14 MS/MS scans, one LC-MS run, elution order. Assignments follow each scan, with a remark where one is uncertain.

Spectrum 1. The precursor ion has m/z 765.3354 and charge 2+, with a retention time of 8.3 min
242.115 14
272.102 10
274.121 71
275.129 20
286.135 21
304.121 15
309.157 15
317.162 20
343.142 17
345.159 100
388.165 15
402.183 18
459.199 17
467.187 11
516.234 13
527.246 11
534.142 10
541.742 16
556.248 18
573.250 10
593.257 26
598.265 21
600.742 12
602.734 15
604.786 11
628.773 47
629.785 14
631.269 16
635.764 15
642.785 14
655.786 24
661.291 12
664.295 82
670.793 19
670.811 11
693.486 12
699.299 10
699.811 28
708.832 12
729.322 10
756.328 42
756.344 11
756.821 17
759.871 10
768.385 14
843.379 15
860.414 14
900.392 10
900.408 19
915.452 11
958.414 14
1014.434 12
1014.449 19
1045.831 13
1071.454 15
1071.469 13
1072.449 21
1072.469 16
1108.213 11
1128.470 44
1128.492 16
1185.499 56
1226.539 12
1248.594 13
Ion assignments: 345.159: b4; 664.295: y16 2+; 274.121: b3; 1185.499: y14; 628.773: y15 2+; 756.328: p-H2O 2+; 699.811: y17 2+; 593.257: y14 2+; 655.786: y16-NH3 2+; 317.162: a4; 670.793: b16 2+; 900.408: b12; 402.183: b5; 459.199: b6; 756.821: p-NH3 2+; 1128.492: y13; 304.121: y4; 1071.454: y12; 843.379: y8; 1014.434: y11; 1226.539: b14; 467.187: y5; 900.392: y9; 573.250: b8; 699.299: b17 2+
Best match: MAAAGGGGGGGRYYGGGN
Conf.: 0.99
Order not shown by the fragments: G11-R12

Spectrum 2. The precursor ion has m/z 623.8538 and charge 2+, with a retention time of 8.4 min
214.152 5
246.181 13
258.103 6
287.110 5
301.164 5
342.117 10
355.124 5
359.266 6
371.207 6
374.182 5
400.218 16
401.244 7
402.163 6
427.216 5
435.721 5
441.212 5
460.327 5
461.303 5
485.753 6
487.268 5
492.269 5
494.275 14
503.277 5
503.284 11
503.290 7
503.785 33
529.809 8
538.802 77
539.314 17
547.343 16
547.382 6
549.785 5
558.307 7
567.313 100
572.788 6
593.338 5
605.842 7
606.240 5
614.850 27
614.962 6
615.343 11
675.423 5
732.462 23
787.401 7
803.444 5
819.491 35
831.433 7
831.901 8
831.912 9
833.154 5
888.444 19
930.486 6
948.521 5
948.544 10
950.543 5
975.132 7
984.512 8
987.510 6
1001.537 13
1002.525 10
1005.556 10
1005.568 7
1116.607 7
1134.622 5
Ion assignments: 567.313: y12 2+; 538.802: y11 2+; 819.491: y8; 614.850: p-H2O 2+; 732.462: y7; 888.444: b10; 547.343: y5; 494.275: y10-H2O 2+; 1001.537: b11; 246.181: y2; 503.284: y10 2+; 615.343: p-NH3 2+; 948.544: y9; 1005.556: y10; 984.512: b11-NH3; 401.244: y8-H2O 2+; 558.307: y12-H2O 2+; 1116.607: y12-NH3; 787.401: b9; 359.266: y3; 214.152: a3; 492.269: b11-H2O 2+; 435.721: b10-H2O 2+
Best match: LGAGESGKSTIVK
Conf.: 0.99
Order not shown by the fragments: G7-K8, V12-K13

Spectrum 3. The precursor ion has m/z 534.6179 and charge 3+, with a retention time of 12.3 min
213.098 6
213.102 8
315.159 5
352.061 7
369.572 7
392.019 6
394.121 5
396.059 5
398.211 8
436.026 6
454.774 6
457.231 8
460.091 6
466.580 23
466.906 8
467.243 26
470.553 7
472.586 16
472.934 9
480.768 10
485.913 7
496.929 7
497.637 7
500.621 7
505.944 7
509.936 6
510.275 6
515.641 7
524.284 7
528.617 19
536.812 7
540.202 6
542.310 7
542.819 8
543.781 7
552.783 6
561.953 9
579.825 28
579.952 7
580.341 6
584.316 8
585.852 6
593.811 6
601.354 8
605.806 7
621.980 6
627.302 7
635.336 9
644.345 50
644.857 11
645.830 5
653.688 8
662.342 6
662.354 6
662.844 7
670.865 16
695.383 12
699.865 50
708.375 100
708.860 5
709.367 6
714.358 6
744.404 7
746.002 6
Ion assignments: 708.375: y12 2+; 699.865: y12-NH3 2+; 644.345: y11 2+; 579.825: y10 2+; 528.617: p-H2O 3+; 472.586: y12 3+; 695.383: b12 2+; 635.336: y11-H2O 2+; 398.211: y4; 627.302: b6-NH3; 593.811: b10-H2O 2+; 213.098: y2
Best match: SVQESLERKFGKHG
Conf.: 0.90
Order not shown by the fragments: S1-V2, S5-F10, G11-K12, H13-G14

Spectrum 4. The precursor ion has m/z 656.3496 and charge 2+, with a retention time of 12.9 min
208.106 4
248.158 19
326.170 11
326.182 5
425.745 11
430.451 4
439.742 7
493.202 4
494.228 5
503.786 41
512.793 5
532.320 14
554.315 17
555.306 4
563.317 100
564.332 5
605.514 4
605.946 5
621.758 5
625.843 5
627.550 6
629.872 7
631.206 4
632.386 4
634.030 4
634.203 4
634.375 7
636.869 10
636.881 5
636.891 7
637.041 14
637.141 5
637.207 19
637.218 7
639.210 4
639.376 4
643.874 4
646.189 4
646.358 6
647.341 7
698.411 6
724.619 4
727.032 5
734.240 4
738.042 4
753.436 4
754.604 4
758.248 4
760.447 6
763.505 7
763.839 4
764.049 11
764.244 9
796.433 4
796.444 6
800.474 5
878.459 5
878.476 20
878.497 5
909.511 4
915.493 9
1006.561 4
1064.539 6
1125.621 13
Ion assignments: 563.317: y10 2+; 248.158: y2; 554.315: y10-H2O 2+; 1125.621: y10; 326.170: int(PID); 915.493: y8; 647.341: p-H2O 2+; 1064.539: b10; 800.474: y7; 494.228: b5-H2O
Best match: GEPIDERGPIKT
Conf.: 0.90
Order not shown by the fragments: G1-E2, P3-I4, E6-I10, K11-T12

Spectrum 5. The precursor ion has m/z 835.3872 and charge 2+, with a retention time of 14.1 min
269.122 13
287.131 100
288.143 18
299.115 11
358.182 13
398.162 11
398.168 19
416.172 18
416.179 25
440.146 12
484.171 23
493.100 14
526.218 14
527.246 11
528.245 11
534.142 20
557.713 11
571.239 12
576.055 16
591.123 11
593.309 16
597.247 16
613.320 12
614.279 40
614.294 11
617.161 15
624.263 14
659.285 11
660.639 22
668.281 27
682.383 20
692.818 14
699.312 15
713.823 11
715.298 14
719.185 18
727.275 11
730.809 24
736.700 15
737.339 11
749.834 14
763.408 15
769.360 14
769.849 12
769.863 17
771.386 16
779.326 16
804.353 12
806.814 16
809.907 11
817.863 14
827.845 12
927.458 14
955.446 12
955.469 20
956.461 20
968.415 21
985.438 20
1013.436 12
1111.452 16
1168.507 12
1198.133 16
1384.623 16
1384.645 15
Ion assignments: 287.131: y3; 614.279: b6; 668.281: b7-NH3; 416.179: y4; 968.415: y10-NH3; 985.438: y10; 955.469: b10; 398.168: y4-H2O; 769.863: b16 2+ M+1; 597.247: b6-NH3; 769.360: b16 2+; 715.298: y7; 1168.507: y12-NH3
Best match: AALDNEAGGRPAMEPGN
Conf.: 0.90
Order not shown by the fragments: A1-E6, G8-R10, P11-M13, P15-G16

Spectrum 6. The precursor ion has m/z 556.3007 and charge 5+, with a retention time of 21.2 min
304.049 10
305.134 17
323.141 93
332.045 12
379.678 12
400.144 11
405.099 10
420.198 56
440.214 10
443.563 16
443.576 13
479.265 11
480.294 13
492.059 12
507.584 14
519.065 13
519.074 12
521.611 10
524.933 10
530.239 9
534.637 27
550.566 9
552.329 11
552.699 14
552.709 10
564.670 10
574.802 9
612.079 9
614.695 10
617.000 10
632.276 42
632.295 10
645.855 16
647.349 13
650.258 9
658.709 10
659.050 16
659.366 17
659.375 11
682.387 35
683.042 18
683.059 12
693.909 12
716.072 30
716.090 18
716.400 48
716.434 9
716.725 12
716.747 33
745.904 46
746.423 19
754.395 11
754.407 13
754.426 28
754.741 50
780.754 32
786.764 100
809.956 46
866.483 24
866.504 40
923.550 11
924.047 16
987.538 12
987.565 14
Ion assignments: 786.764: y20 3+; 323.141: b3; 420.198: b4; 809.956: y13 2+; 745.904: y12 2+; 632.276: b6; 866.504: y14 2+; 682.387: y17 3+; 716.072: y18 3+; 754.426: y19 3+; 305.134: b3-H2O; 645.855: y10 2+; 552.699: p-H2O 5+; 987.565: y16 2+; 658.709: y16 3+
Best match: HQGPPDTAEIIKSLPQKYRRKPMS
Conf.: 0.90
Order not shown by the fragments: H1-G3, E9-I10, S13-L14, P15-S24

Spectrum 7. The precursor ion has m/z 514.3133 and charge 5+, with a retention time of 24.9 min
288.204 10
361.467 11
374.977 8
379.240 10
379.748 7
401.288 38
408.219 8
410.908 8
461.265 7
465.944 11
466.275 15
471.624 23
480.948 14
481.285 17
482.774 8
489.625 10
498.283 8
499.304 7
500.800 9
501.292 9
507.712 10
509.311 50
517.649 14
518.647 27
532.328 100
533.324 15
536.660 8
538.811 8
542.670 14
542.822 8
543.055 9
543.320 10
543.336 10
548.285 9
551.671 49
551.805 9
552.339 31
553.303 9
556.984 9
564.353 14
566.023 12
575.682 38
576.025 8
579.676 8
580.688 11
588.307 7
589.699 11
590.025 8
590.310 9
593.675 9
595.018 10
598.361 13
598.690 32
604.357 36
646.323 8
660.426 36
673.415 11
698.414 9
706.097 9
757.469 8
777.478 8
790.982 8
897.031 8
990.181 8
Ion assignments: 532.328: y4; 551.671: b13 3+; 401.288: y3; 604.357: b15 3+; 660.426: y5; 518.647: b12 3+; 481.285: b11 3+ M+1; 564.353: y10 2+; 480.948: b11 3+; 379.240: y6 2+; 288.204: y2; 551.805: b8 2+; 757.469: y6; 777.478: b12 2+; 897.031: b15-H2O 2+; 410.908: b9 3+; 499.304: y9-NH3 2+
Best match: RQMIRNFRKPLIVASPKMLLR
Conf.: 0.99
Order not shown by the fragments: R1-R8, P10-L11, A14-S15, L20-R21

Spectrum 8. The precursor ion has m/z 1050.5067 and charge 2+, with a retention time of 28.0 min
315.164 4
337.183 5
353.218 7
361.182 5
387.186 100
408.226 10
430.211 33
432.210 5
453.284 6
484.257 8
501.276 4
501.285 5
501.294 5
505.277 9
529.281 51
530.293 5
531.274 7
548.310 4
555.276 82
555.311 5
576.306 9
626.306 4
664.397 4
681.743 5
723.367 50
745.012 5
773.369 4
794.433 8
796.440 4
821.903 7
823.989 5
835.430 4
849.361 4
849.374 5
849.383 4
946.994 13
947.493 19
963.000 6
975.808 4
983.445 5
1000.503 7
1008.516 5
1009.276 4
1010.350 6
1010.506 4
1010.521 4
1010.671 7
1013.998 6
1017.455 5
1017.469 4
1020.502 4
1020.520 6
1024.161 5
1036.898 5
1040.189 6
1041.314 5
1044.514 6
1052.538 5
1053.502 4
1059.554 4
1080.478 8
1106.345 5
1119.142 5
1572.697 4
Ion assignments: 387.186: y4; 555.276: y6; 529.281: b6; 723.367: y8; 430.211: b5; 408.226: int(PAPAA); 505.277: int(PAPAPA); 794.433: b9; 501.285: a6; 1020.502: y11; 626.306: y7
Best match: AVGAMVPPAGGGDPEAPAPAPAAE
Conf.: 0.90
Order not shown by the fragments: A1-M5, P7-A9, G10-D13, P14-A16, P19-A20, P21-E24

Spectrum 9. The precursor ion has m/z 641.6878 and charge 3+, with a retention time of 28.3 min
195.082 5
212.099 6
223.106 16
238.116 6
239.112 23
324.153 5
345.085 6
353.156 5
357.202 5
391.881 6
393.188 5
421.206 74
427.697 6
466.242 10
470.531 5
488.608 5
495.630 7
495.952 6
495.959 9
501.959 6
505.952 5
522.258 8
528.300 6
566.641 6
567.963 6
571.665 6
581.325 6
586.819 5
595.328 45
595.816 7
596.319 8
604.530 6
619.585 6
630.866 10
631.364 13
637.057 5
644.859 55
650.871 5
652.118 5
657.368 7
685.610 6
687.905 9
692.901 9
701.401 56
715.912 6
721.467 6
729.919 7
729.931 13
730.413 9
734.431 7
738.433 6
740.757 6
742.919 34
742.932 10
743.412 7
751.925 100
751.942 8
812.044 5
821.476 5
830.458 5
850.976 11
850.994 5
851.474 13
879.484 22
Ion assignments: 751.925: b13 2+; 421.206: y4; 701.401: b12 2+; 644.859: b11 2+; 595.328: b10 2+; 742.919: b13-H2O 2+; 239.112: b2; 879.484: b16 2+; 223.106: y2; 851.474: b15 2+ M+1; 850.976: b15 2+; 466.242: b4; 692.901: b12-NH3 2+; 522.258: y5; 743.412: b13-NH3 2+; 353.156: b3; 830.458: b7-NH3; 324.153: y3; 586.819: b10-NH3 2+
Best match: THNLKPRDLNVLTPTGF
Conf.: 0.99
Order not shown by the fragments: T1-H2, K5-N10

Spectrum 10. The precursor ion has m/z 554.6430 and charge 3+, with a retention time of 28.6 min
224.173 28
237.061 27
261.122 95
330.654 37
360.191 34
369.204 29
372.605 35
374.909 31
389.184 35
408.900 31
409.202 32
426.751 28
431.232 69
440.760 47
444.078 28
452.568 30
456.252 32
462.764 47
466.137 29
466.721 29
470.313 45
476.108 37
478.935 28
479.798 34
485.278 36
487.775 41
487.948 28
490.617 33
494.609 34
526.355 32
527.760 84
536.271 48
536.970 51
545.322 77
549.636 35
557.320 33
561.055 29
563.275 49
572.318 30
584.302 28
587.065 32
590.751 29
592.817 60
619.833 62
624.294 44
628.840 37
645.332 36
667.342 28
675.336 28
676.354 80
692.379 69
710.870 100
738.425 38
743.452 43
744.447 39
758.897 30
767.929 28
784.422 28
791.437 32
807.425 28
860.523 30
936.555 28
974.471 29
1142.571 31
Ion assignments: 710.870: y12 2+; 692.379: b12 2+; 440.760: b8 2+; 743.452: b7; 758.897: y13-NH3 2+; 224.173: b2-H2O
Best match: KIAPYVAHNFNKLF
Conf.: 0.80

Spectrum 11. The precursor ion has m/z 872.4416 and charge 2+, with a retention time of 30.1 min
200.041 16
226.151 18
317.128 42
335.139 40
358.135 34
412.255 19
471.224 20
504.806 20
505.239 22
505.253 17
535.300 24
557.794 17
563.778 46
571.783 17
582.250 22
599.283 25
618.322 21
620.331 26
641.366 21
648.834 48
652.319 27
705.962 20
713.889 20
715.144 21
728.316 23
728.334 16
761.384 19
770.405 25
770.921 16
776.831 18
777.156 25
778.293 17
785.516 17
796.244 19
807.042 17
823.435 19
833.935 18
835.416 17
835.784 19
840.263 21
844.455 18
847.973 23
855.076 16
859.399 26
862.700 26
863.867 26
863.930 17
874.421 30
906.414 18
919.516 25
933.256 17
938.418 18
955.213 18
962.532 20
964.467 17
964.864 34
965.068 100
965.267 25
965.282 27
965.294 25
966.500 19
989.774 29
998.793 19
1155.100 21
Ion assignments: 648.834: b12 2+; 563.778: b10 2+; 317.128: y3-H2O; 335.139: y3; 358.135: b3; 620.331: b11 2+; 599.283: b5; 728.316: b6; 505.239: y5; 582.250: b5-NH3; 618.322: y6; 471.224: b4; 412.255: int(IGLQ); 863.930: p-NH3 2+
Best match: DNQLQEGKNVIGLQMG
Conf.: 0.99
Order not shown by the fragments: D1-Q3, G7-V10, Q14-G16

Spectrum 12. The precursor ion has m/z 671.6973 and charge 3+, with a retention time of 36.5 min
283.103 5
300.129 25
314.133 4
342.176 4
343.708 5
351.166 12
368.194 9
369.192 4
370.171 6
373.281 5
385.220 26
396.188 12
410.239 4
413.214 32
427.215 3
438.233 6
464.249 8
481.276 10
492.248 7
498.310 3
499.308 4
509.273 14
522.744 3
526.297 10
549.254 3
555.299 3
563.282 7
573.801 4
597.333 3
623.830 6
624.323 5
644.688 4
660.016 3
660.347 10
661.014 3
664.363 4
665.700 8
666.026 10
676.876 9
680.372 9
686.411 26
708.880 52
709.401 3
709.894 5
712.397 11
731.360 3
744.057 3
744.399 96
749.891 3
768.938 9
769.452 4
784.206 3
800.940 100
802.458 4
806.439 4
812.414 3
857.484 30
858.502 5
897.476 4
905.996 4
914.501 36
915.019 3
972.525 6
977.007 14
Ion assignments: 800.940: y15 2+; 744.399: y14 2+; 708.880: y13 2+; 914.501: y17 2+; 413.214: b4; 857.484: y16 2+; 385.220: a4; 686.411: y6; 300.129: b3; 509.273: b5-NH3; 396.188: b4-NH3; 712.397: y14-CH4SO 2+; 526.297: b5; 666.026: p-NH3 3+; 680.372: y12 2+; 768.938: y15-CH4SO 2+; 676.876: y13-CH4SO 2+; 665.700: p-H2O 3+; 623.830: y11 2+; 343.708: y6 2+; 373.281: y3; 283.103: b3-NH3; 342.176: int(NNL); 314.133: int(PSE); 905.996: y17-NH3 2+; 597.333: b6; 555.299: b11 2+; 427.215: int(PSEL)
Best match: ANNLLAGLRGEAM[Oxidation]PSELKL
Conf.: 0.99
Order not shown by the fragments: A1-N2, R9-E11, A12-M13, P14-E16, L17-L19

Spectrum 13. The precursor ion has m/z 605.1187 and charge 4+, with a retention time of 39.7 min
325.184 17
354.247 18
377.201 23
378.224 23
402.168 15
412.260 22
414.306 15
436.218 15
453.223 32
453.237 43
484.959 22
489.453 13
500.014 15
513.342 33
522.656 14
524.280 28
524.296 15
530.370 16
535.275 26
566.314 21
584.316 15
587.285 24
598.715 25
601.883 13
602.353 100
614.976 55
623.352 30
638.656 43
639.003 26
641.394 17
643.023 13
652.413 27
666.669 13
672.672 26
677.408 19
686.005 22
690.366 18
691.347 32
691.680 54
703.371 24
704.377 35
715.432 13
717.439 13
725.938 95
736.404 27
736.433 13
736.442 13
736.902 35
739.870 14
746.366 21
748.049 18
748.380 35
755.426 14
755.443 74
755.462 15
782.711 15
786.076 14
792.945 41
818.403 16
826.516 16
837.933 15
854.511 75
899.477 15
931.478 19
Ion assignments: 602.353: y5; 725.938: y13 2+; 854.511: b9; 755.443: b8; 513.342: b5; 623.352: int(PNIQAV); 524.280: int(PNIQA); 377.201: y3; 378.224: b8 2+; 677.408: y12 2+; 354.247: int(PKK); 641.394: b6; 826.516: a9; 715.432: y6
Best match: KVTIAQGGVLPNIQAVLLPKKTE
Conf.: 0.90
Order not shown by the fragments: K1-A5, N12-L17, P19-K20, K21-E23

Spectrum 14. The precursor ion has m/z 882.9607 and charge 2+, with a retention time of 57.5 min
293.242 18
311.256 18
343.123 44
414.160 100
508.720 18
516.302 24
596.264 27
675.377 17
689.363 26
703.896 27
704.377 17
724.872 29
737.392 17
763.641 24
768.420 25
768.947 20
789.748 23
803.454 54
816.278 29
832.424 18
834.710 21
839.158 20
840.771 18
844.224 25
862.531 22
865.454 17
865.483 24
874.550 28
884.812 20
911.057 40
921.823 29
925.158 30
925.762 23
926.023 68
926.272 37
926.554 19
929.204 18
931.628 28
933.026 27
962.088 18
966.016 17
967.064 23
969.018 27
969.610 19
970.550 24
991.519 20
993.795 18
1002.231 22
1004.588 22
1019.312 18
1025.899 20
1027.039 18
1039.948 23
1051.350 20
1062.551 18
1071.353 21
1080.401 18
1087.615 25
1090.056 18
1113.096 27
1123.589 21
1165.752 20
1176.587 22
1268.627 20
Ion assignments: 414.160: b4; 343.123: b3; 724.872: b13 2+; 596.264: b6-H2O; 689.363: b12 2+; 1004.588: y10
Best match: [Acetyl]-GDQALSFLKDFLAGGIA
Conf.: 0.90
Order not shown by the fragments: G1-Q3, L5-F7, L8-L12, G14-A17

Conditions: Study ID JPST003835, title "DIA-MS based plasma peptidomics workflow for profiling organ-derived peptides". The origin of the sample is Mus musculus. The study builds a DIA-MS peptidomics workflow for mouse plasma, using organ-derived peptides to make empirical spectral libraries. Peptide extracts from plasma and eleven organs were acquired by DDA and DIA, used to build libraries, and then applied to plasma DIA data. Conditions of this sample: material: kidney; extract: endogenous peptide extract. The peptides were measured without protease digestion. The peptides were measured on timsTOF HT.